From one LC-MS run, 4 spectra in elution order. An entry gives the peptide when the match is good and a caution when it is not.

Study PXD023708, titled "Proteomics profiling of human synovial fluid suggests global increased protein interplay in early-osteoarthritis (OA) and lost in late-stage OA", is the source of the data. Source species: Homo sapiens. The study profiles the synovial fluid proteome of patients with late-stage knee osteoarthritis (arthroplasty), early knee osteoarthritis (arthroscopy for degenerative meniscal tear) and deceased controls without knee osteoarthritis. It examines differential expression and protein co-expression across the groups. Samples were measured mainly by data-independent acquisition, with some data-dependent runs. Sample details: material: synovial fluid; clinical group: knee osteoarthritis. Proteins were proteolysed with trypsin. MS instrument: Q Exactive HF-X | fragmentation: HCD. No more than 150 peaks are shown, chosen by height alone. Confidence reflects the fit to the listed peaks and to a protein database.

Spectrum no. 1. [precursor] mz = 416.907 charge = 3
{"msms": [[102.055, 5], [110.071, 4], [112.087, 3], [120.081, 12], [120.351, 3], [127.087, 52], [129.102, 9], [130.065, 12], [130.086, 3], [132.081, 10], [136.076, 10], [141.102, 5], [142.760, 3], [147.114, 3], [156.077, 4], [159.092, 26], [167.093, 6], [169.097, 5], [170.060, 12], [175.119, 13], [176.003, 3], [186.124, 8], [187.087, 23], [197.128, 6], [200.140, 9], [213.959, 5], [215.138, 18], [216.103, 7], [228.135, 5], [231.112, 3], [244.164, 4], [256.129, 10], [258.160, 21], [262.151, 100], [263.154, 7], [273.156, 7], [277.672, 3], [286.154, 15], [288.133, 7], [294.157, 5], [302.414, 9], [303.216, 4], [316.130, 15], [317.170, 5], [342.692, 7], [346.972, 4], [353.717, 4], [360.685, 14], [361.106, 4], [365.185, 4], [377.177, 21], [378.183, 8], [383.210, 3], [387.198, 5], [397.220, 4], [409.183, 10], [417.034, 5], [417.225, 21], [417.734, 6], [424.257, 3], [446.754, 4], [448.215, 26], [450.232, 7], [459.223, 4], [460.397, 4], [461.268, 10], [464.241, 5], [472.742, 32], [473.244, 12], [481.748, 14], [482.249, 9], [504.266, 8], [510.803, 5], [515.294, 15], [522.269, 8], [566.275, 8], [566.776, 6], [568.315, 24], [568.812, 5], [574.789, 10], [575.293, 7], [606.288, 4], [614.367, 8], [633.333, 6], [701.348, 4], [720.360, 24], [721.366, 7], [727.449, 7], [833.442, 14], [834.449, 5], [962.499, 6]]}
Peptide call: IDVH[Carbamidomethyl]LVPDRK
Conf.: 40%
Observed mass: 1247.699 Da
Fragment matches: 568.32 [y9++]; 515.29 [y4]; 461.27 [y7++]; 129.10 [y1-H2O]; 522.27 [b4]; 504.27 [b4-H2O]; 614.37 [y5]; 727.45 [y6]; 568.81 [y9++ 13C]; 510.80 [y8++]; 110.07 [Imm-H]; 303.22 [y2]; 112.09 [Imm-R-NH3]; 147.11 [y1]; 130.09 [y1-NH3]

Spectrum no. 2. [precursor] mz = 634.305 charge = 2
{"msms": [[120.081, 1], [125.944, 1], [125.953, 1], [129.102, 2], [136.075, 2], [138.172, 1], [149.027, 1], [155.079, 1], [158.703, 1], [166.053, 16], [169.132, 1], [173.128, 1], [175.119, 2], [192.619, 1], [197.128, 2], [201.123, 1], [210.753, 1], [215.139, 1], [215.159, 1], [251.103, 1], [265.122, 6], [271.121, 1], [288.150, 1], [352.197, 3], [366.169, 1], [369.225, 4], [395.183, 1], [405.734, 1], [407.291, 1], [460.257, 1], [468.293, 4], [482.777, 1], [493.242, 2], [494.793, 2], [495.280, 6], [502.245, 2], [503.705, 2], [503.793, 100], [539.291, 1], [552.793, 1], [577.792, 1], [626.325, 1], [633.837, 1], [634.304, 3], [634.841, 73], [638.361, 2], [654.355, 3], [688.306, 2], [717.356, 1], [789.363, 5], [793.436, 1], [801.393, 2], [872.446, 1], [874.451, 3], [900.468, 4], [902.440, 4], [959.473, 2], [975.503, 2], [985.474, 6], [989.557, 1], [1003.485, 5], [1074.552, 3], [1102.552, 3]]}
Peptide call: MRPSTDTITVM[Oxidation]
Conf.: 99%
Theoretical neutral mass: 1266.5948 Da
Intensity explained: 19%
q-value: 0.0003
Observed mass: 1266.595 Da
Order not shown by the fragments: M1-R2, P3-D6
Fragment matches: 166.05 [y1]; 265.12 [y2]; 985.47 [b9-H2O]; 1003.49 [b9]; 789.36 [b7]; 902.44 [b8]; 1102.55 [b10]; 634.30 [prec++]; 688.31 [b6]; 493.24 [b9-H2O++]; 502.25 [b9++]; 395.18 [b7++]; 366.17 [y3]; 201.12 [y2-CH4SO]; 271.12 [b2-NH3]; 288.15 [b2]

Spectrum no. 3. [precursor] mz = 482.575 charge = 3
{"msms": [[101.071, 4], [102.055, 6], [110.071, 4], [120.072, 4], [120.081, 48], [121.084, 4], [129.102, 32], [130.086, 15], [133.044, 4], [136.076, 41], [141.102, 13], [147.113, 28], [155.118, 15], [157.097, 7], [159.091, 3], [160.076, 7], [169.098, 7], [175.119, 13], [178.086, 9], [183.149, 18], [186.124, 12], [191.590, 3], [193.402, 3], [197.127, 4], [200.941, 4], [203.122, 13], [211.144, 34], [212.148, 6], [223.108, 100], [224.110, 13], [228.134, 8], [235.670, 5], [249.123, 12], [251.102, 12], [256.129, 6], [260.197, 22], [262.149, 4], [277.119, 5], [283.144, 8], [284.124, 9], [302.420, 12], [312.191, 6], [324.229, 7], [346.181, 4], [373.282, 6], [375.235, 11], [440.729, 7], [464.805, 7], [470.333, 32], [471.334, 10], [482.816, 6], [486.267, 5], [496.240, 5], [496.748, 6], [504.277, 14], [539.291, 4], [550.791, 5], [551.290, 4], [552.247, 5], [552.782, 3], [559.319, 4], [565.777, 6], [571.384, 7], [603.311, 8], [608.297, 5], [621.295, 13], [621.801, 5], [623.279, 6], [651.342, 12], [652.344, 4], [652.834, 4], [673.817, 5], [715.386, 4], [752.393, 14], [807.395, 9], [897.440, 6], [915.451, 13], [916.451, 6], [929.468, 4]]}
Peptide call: VMDK[Carbamidomethyl]YTFELSR
Conf.: 75%
Observed mass: 1444.703 Da
Fragment matches: 120.08 [Imm-F]; 136.08 [Imm-Y]; 752.39 [y6]; 504.28 [y4]; 203.12 [a2]; 175.12 [y1]; 915.45 [y7]; 651.34 [y5]; 375.24 [y3]; 102.06 [Imm-E]; 897.44 [y7-H2O]; 916.45 [y7 13C]; 608.30 [y9++]; 550.79 [y8++]; 486.27 [y4-H2O]; 673.82 [y10++]; 652.34 [y5 13C]; 551.29 [y8++ 13C]; 262.15 [y2]; 121.08 [Imm-F 13C]

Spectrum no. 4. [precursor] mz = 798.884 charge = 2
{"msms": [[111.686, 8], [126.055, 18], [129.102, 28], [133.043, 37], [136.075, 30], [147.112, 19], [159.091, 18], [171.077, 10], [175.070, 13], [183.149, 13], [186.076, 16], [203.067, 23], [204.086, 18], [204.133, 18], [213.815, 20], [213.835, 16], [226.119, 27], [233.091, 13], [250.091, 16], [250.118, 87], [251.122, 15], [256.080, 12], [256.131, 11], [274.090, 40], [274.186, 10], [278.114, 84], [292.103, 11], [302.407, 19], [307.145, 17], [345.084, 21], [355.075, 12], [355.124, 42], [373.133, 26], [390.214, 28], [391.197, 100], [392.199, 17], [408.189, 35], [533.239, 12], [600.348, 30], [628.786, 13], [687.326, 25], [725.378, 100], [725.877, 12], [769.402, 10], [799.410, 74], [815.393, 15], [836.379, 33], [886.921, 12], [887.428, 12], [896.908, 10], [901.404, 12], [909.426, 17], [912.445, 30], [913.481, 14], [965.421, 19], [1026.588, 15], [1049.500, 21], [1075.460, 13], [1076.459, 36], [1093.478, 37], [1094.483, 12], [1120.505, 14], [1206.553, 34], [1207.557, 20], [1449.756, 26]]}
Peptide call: NYLIQEGEEITC[Carbamidomethyl]K
Conf.: 99%
Theoretical neutral mass: 1595.7501 Da
Intensity explained: 42%
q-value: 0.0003
Observed mass: 1595.753 Da
Order not shown by the fragments: N1-Y2, G7-I10
Fragment matches: 391.20 [b3]; 250.12 [a2]; 278.11 [b2]; 133.04 [Imm-C(cam)]; 1093.48 [y9]; 1076.46 [y9-NH3]; 408.19 [y3]; 1206.55 [y10]; 836.38 [y7]; 136.08 [Imm-Y]; 129.10 [y1-H2O]; 1207.56 [y10 13C]; 965.42 [y8]; 147.11 [y1]; 307.15 [y2]; 392.20 [b3 13C]; 251.12 [a2 13C]; 1075.46 [y9-H2O]; 1094.48 [y9 13C]